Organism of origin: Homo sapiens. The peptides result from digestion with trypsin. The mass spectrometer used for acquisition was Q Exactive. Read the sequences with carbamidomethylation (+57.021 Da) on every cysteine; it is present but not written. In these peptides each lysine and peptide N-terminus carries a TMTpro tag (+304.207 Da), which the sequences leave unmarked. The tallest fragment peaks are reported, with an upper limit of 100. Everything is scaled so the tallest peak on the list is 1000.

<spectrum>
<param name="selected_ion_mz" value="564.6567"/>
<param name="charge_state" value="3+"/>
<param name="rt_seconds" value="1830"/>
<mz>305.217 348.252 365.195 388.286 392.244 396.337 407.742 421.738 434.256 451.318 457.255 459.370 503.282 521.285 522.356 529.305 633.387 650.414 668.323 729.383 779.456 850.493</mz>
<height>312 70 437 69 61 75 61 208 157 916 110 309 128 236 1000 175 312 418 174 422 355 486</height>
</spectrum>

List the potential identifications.
SHAEIAEQAK
Match probability: 99%

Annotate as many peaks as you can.
365.195 -> b4++ | 392.244 -> b1 | 421.738 -> b5++ | 451.318 -> y1 | 457.255 -> b6++ | 522.356 -> y2 | 529.305 -> b2 | 633.387 -> y3-NH3 | 650.414 -> y3 | 729.383 -> b4 | 779.456 -> y4 | 850.493 -> y5

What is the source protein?
Helicase SRCAP (SRCAP, Q6ZRS2), residues 92 to 101.

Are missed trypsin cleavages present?
No missed sites.